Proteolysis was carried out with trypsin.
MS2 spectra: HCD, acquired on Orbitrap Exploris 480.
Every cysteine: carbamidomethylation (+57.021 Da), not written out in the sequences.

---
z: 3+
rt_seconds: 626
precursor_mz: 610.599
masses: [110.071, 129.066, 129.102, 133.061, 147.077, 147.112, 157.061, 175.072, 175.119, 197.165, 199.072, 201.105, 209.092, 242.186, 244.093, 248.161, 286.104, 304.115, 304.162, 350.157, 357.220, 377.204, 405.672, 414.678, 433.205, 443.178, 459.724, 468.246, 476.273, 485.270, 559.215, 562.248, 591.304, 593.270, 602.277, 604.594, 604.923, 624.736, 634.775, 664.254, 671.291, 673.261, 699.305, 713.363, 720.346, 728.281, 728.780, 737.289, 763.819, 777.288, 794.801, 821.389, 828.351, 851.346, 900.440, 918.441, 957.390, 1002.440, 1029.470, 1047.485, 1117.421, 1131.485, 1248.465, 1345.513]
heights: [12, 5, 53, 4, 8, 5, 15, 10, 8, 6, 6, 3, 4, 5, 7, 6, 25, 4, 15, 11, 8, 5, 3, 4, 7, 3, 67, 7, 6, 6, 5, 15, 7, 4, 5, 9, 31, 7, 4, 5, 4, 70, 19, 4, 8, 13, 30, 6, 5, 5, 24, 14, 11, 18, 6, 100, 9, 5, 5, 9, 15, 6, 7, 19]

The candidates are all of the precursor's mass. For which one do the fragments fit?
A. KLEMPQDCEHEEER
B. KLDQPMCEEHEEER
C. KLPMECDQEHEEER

Which one? B, KLDQPMCEEHEEER.

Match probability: 99%
Explained peaks: 110.07 imm H | 175.12 y1 | 242.19 b2 | 244.09 int. DQ | 304.16 y2 | 350.16 y5++ | 405.67 y6-H2O++ | 414.68 y6++ | 433.21 y3 | 468.25 b4-NH3 | 485.27 b4 | 559.22 y8++ | 562.25 y4 | 604.59 prec-H2O+++ | 604.92 prec-NH3+++ | 624.74 y9++ | 634.78 b10++ | 664.25 y10-H2O++ | 673.26 y10++ | 699.31 y5 | 713.36 b6 | 728.28 y11-H2O++ | 728.78 y11-NH3++ | 737.29 y11++ | 763.82 b12++ | 794.80 y12++ | 828.35 y6 | 851.35 y13++ | 957.39 y7 | 1002.44 b8 | 1117.42 y8 | 1131.49 b9 | 1248.47 y9 | 1345.51 y10
Looks chimeric with: SSEPTEDVETK/2 at m/z 611.28, with 147.11 y1 | 175.07 b2 | 248.16 y2 | 304.12 b3 | 377.20 y3 | 476.27 y4 | 720.35 y6 | 821.39 y7 | 918.44 y8 | 1047.49 y9